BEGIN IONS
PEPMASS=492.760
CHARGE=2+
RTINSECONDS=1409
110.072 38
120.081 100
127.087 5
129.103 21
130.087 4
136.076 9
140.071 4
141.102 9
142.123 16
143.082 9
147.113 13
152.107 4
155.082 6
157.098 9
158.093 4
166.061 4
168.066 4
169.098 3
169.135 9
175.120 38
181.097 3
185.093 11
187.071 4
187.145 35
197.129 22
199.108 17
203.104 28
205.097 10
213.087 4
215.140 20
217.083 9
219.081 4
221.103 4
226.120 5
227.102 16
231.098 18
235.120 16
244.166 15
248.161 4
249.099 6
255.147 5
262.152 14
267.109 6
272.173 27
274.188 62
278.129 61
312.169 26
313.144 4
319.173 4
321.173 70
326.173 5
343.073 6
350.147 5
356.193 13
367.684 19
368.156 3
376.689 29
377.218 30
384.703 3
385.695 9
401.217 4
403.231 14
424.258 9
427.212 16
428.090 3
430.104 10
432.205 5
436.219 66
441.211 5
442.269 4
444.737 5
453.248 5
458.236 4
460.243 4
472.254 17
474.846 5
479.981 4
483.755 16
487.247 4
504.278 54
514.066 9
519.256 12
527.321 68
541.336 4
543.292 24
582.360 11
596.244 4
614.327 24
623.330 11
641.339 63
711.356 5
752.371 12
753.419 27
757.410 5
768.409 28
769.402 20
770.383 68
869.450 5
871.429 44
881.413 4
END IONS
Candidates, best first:
1) ITEHTEVR, probability 0.99
Molecular formula: C41H69N13O15; Intensity explained: 48%; From protein: Abnormal spindle-like microcephaly-associated protein (ASPM, Q8IZT6); Position in protein: 590-597; Observed mass: 983.505 Da
Interpreted peaks: y1 +R = 175.120; y2 +V = 274.188; y3 +E = 403.231; y4 +T = 504.278; y5 +H = 641.339; y5^2+ = 321.173; y6 +E = 770.383; y6^2+ = 385.695; y7 +T = 871.429; y7^2+ = 436.219; b2 +IT = 215.140; y1-NH3 = 158.093; y5-H2O = 623.330; y5-H2O^2+ = 312.169; y6-H2O = 752.371; y6-H2O^2+ = 376.689; y7-H2O^2+ = 427.212; b2-H2O = 197.129; b3-H2O = 326.173; a2 = 187.145; precursor-H2O^2+ = 483.755; TE-CO internal = 203.104; TE-H2O internal = 213.087; TE internal = 231.098; EH-H2O internal = 249.099; EH internal = 267.109; TEH-H2O internal = 350.147; TEH internal = 368.156; immonium H = 110.072

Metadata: This one is from Homo sapiens. Frag. method: HCD.